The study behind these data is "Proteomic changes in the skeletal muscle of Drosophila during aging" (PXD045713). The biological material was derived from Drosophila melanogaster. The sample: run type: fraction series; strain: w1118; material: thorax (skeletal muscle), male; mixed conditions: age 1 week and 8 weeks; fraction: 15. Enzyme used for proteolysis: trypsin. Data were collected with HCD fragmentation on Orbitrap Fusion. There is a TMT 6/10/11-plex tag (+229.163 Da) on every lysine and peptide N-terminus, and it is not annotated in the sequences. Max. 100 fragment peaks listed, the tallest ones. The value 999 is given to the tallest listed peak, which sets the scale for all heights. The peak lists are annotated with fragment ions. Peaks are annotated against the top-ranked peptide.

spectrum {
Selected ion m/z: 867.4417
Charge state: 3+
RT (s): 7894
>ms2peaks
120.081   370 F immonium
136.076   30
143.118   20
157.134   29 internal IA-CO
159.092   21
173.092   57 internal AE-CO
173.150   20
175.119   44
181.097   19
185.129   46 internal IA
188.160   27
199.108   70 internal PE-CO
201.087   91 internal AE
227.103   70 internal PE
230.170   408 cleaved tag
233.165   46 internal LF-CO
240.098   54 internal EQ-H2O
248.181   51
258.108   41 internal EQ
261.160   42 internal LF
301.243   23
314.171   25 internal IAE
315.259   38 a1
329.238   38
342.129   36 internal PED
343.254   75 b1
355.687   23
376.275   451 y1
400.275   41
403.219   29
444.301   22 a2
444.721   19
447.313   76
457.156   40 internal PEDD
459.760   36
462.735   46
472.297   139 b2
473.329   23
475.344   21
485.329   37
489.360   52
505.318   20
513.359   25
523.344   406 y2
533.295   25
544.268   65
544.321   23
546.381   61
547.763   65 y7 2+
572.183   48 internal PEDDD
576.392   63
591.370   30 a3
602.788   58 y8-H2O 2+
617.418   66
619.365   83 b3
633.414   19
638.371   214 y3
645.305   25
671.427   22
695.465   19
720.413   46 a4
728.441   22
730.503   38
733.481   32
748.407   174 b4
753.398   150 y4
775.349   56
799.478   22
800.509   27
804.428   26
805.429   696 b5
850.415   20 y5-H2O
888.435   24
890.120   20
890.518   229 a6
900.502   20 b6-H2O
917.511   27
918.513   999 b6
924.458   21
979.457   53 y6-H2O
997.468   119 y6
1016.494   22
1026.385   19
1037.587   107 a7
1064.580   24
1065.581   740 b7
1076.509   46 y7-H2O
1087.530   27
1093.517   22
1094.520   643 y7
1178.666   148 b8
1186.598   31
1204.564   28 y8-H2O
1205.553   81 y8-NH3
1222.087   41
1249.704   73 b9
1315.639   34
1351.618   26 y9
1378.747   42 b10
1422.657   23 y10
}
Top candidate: LEFEGLFIAEQPEDDDFK
Reliability: 0.99
Mods: only the fixed ones | Chemical formula: C114[13C]8H180N22[15N]2O38 | Calculated mass: 2599.3099 Da | Precursor error: -2.6 ppm | Matched intensity: 82% | Bonds covered: 16 of 17 | Observed mass: 2599.303 Da